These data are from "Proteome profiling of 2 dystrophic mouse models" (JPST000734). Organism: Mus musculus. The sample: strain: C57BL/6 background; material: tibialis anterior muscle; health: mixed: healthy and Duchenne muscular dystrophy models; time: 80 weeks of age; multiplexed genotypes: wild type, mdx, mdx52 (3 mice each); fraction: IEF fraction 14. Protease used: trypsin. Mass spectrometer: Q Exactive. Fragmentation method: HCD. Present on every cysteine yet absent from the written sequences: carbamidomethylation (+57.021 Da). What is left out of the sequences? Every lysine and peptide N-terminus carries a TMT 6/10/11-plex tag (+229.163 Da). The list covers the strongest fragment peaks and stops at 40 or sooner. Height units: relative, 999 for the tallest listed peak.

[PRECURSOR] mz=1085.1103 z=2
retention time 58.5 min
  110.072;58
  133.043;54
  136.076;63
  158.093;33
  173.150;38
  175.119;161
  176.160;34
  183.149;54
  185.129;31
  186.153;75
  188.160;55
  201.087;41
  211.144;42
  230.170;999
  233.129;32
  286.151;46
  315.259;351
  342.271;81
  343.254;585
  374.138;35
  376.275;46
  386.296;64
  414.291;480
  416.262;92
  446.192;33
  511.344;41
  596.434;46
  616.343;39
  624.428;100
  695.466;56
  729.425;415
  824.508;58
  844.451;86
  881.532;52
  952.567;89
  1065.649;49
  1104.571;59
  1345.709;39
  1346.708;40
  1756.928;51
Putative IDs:
1) IAPLAEGALPYN[Deamidated]LAELQR	99%
Precursor mass error: +0.8 ppm
Bond coverage: 14 of 17
Source protein: Electrogenic aspartate/glutamate antiporter SLC25A12, mitochondrial (Slc25a12, Q8BH59)
Measured neutral mass: 2168.206 Da
Order not fixed by the main ion series: P10-Y11, A14-E15, L16-Q17
Ions assigned: tag ion at 230.170 | b1 at 343.254 | b2 at 414.291 | y6 at 729.425 | a1 at 315.259 | y1 at 175.119 | b4 at 624.428 | y3 at 416.262 | b8 at 952.567 | y7 at 844.451 | a2 at 386.296 | Imm-Y at 136.076 | y9 at 1104.571 | b6 at 824.508 | b5 at 695.466 | PL-CO internal at 183.149 | b7 at 881.532 | b9 at 1065.649 | a4 at 596.434 | y2-NH3 at 286.151 | PL internal at 211.144 | b3 at 511.344 | AE internal at 201.087 | y12 M+1 at 1346.708 | y5 at 616.343 | y12 at 1345.709 | y1-NH3 at 158.093 | LA internal at 185.129